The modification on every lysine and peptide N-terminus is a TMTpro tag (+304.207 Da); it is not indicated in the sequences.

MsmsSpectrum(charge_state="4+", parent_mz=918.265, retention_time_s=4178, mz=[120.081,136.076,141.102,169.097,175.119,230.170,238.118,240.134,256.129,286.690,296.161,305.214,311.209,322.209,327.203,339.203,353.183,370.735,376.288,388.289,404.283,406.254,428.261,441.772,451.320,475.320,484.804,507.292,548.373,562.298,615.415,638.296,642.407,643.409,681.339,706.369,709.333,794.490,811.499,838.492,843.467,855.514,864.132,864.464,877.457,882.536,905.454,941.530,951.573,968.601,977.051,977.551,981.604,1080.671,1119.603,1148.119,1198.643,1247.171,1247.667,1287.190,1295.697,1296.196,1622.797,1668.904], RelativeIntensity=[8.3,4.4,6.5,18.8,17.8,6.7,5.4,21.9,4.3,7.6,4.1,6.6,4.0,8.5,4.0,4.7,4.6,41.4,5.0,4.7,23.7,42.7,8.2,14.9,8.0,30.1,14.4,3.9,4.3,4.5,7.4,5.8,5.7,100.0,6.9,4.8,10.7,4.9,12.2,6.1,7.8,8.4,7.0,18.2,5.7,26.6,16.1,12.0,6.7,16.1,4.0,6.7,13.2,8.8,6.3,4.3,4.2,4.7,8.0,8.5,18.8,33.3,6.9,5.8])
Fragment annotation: b4 643.409, y25^2 M+1 1296.196, b2 475.320, b7 882.536, b1 404.283, int. APA 240.134, y25^2 1295.697, int. AP 169.097, y25^3 M+1 864.464, y1 175.119, y8 968.601, y8^2 484.804, b8 981.604, b6 811.499, y17^2 941.530, b9 1080.671, y25-17^2 1287.190, y7 855.514, imm F 120.081, y7^2 428.261, y24^2 M+1 1247.667, y15^2 843.467, a4 615.415, y25^3 864.132, y8-17 951.573, y18^2 M+1 977.551, cleaved tag 305.214, int. AP-28 141.102, y21^2 1119.603, y7-17 838.492, y15-17 1668.904, int. PTG-18 238.118, a1 376.288, int. PAAV 339.203, y24^2 1247.171, int. PPTG 353.183, y22^2 1148.119, int. PTG 256.129, y23^2 1198.643, int. PPT 296.161, y18^2 977.051, int. PAPAAV 507.292
First choice: VAPAPAAVVPPTGPGMAPVPTGVFTDIPISNIRR (0.99)
Formula: C161[13C]7H274N42[15N]2O45S; Intensity explained: 71%; Cleavages seen: 17 of 33; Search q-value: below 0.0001; Source protein: Dihydrolipoyllysine-residue acetyltransferase component of pyruvate dehydrogenase complex, mitochondrial (DLAT, P10515); Location: 397-430; Taxon: Homo sapiens; Order not fixed by the main ion series: P3-A4, P5-A6, P14-M16, P18-V19, P20-D26, P28-R33

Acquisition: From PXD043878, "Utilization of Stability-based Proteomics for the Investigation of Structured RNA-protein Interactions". The sample originates from Homo sapiens. Conditions of this sample: strain: LNCaP; material: nuclear lysate. Protease used: trypsin. Instrument used: Orbitrap Exploris 480. Fragmentation used: HCD.